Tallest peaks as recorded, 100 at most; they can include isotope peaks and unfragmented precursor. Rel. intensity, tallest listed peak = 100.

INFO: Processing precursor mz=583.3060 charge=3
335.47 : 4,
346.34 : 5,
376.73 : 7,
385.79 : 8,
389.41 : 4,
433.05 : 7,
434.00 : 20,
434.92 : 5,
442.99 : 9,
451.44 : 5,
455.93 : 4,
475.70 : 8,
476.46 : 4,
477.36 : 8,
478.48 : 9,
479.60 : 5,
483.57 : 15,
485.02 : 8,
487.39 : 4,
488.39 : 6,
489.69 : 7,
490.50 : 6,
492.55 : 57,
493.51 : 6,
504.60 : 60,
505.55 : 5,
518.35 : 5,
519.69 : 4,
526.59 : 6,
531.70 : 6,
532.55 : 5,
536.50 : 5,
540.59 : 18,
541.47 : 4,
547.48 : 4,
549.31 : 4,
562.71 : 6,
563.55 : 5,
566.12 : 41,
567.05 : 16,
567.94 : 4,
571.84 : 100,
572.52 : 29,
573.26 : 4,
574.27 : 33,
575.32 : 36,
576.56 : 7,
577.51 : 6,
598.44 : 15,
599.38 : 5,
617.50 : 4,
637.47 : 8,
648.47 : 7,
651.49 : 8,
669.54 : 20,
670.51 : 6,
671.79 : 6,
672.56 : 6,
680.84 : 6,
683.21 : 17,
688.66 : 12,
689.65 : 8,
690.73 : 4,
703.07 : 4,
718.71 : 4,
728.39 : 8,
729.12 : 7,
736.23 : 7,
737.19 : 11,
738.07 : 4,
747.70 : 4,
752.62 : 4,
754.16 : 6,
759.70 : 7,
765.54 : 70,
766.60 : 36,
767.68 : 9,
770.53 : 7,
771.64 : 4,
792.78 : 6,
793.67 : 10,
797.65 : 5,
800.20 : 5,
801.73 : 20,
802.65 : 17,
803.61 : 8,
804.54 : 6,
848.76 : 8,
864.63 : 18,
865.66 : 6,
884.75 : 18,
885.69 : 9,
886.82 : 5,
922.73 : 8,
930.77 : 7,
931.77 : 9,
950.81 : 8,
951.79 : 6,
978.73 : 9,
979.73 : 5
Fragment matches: [(389.41, "y3 +LEK"), (536.50, "y4 +F"), (651.49, "y5 +D"), (765.54, "y6 +N"), (864.63, "y7 +V"), (978.73, "y8 +N"), (451.44, "b4"), (598.44, "b5 +F"), (669.54, "b6 +A"), (770.53, "b7 +T"), (884.75, "b8 +N"), (442.99, "b8++"), (492.55, "b9++ +V"), (737.19, "b13++"), (801.73, "b14++ +E"), (434.00, "b8-H2O++"), (483.57, "b9-H2O++"), (540.59, "y9++ or b10-H2O++"), (599.38, "b5 iso1"), (670.51, "b6 iso1"), (766.60, "y6 iso1"), (865.66, "y7 iso1"), (885.69, "b8 iso1"), (979.73, "y8 iso1")]
Proposed peptide: HSLIFATNVNDFLEK
Est. probability: 99%
Modifications: none | Elemental formula: C80H122N20O24 | Intensity explained: 34% | Bonds covered: 11 of 14 | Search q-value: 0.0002 | Neutral mass: 1746.896 Da

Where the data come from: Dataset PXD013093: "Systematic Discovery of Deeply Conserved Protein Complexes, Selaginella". Sample origin: Selaginella moellendorffii. Sample details: run type: fraction series; material: green tissue; extract: native protein extract, size exclusion chromatography; fraction: SEC fraction 06. The protease used was trypsin. MS used: Orbitrap Fusion Lumos. Fragment tolerance: 0.5 m/z.